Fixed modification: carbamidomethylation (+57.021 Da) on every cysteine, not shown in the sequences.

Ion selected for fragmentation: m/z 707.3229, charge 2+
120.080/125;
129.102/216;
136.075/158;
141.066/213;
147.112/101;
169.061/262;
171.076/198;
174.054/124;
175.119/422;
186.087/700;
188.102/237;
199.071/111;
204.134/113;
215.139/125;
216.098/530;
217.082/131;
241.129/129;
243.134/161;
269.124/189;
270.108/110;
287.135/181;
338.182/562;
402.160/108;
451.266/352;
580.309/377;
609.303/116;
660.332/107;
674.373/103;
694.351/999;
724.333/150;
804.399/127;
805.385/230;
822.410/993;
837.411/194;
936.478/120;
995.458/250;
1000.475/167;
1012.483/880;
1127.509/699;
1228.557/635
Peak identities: y1 +R = 175.12 | y2 +Y = 338.18 | y3 +I = 451.27 | y4 +E = 580.31 | y5 +N = 694.35 | y6 +Q = 822.41 | y7 +W[Trp->Kynurenin] = 1012.48 | y8 +D = 1127.51 | y9 +T = 1228.56 | b2 +AN = 186.09 | b3 +T = 287.14 | b4 +D = 402.16 | y6-H2O = 804.40 | y6-NH3 = 805.39 | y7-NH3 = 995.46 | b2-NH3 = 169.06 | b3-H2O = 269.12 | b3-NH3 = 270.11 | int(NT-CO) = 188.10 | int(TD-H2O) = 199.07 | int(EI-CO) = 215.14 | int(NT) = 216.10 | int(TD) = 217.08 | int(EI) = 243.13 | Y immonium = 136.08
Ranking:
1) ANTDW[Trp->Kynurenin]QNEIYR (0.90)
Error: -0.6 ppm; Share of listed intensity explained: 81%; Residues whose order the peaks leave open: A1-N2

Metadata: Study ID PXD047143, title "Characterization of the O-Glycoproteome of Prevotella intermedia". Sampled organism(s): Prevotella intermedia ATCC 25611 = DSM 20706. Experimental condition: strain: ATCC 25611. Digestion: trypsin. Instrument = Orbitrap Fusion Lumos.